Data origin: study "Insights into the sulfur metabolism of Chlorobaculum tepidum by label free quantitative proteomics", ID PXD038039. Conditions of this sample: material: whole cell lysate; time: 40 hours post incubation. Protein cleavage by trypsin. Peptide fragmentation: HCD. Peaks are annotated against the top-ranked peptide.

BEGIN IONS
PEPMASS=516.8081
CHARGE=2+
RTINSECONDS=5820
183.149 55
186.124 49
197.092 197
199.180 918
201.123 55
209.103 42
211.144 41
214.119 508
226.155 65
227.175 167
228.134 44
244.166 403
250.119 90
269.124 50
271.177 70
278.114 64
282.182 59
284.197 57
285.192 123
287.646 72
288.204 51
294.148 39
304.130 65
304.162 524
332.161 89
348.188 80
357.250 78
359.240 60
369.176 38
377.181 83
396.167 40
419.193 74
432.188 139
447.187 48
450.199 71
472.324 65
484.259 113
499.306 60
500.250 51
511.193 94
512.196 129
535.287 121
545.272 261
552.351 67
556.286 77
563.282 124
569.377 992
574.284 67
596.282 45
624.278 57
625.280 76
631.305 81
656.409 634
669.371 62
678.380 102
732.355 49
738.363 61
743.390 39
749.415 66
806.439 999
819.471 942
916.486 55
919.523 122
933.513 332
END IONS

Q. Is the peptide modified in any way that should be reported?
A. None.

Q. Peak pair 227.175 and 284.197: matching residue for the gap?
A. Measured gap 57.022 versus residue mass 57.021: a match to glycine (G).

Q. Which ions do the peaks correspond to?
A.
806.439 y8
199.180 a2
244.166 y2
227.175 b2
919.523 y9
678.380 y6
357.250 y3
749.415 y7
226.155 y2-H2O
284.197 b3

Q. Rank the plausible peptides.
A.
1) IIGAGTYLPK, 99%
Looks chimeric with: VNYSPLAIR, charge 2, m/z 516.79; its peaks: b2 214.119, y2 288.204, y3 359.240, b3 377.181, y4 472.324, y5 569.377, y6 656.409, y7 819.471, y8 933.513